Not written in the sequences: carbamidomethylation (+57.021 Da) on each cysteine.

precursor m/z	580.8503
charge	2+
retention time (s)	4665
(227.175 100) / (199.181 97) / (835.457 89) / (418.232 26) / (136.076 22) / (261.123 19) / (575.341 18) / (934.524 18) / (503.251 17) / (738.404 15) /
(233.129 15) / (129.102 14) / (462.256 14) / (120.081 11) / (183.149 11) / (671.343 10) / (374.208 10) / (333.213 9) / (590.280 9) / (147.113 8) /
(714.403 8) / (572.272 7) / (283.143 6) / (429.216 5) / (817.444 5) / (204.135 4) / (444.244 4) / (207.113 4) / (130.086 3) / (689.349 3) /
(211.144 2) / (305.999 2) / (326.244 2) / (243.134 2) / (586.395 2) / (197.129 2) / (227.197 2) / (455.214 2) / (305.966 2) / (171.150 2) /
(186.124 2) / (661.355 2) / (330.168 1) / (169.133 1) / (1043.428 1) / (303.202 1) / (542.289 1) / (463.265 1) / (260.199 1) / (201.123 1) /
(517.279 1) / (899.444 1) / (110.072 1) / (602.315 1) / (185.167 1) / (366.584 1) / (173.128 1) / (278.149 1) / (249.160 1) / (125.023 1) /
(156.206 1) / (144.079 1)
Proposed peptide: LLVPYIESVK [99%]
Mods: none | Chemical formula: C56H93N11O15 | Theoretical neutral mass: 1159.6853 Da | Mass error: +0.7 ppm | Intensity explained: 83% | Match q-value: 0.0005 | From protein: Uncharacterized protein (CD630_05900, Q189D3) | Position in protein: 284-293 | Stretches of unproven order: S8-V9
Peak assignments:
129.102  y1-H2O
130.086  y1-NH3
136.076  immonium Y
147.113  y1
169.133  internal-VP-CO
197.129  internal-VP
199.181  a2
227.175  b2
233.129  internal-PY-CO
243.134  internal-IE
261.123  internal-PY
326.244  b3
330.168  internal-IES
333.213  y3
374.208  internal-PYI
418.232  y7 2+
444.244  y4-H2O
462.256  y4
503.251  internal-PYIE
575.341  y5
590.280  internal-PYIES
689.349  internal-PYIESV
738.404  y6
817.444  y7-H2O
835.457  y7
934.524  y8

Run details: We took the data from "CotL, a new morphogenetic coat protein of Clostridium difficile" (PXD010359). organism=Clostridioides difficile 630. Digested with trypsin. Tandem mass spectra were obtained on Q Exactive HF by means of HCD fragmentation.